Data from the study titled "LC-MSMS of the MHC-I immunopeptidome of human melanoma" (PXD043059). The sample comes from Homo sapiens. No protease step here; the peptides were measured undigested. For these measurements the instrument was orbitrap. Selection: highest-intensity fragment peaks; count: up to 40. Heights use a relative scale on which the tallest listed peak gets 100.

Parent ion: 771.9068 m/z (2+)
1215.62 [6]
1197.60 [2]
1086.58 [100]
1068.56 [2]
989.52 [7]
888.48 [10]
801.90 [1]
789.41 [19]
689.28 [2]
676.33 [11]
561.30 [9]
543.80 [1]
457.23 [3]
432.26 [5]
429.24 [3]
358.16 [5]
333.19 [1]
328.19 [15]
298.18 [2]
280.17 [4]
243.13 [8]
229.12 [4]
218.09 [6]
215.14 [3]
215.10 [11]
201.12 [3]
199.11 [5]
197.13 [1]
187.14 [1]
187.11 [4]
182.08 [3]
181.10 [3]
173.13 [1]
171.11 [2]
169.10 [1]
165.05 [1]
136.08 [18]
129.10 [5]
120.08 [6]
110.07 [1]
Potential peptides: {"VDLEPTVIDEVRTG": "firm"}
PTMs: none
Theoretical neutral mass: 1541.7937 Da
Precursor mass error: +3.5 ppm
Explained intensity: 83%
Backbone bonds with an ion: 10 of 13
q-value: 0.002
Stretches of unproven order: V1-D2, R12-G14
Matched peaks:
- 171.11: internal PT-CO
- 173.13: internal TV-CO
- 181.10: internal PT-H2O
- 187.11: a2
- 199.11: internal PT
- 201.12: internal TV
- 215.10: b2
- 215.14: internal LE-CO
- 229.12: internal DL
- 243.13: internal LE
- 280.17: internal PTV-H2O
- 298.18: internal PTV
- 328.19: b3
- 333.19: y3
- 358.16: internal DLE
- 429.24: a4
- 432.26: y4
- 457.23: b4
- 543.80: y10^2+
- 561.30: y5
- 676.33: y6
- 789.41: y7
- 888.48: y8
- 989.52: y9
- 1068.56: y10-H2O
- 1086.58: y10
- 1197.60: y11-H2O
- 1215.62: y11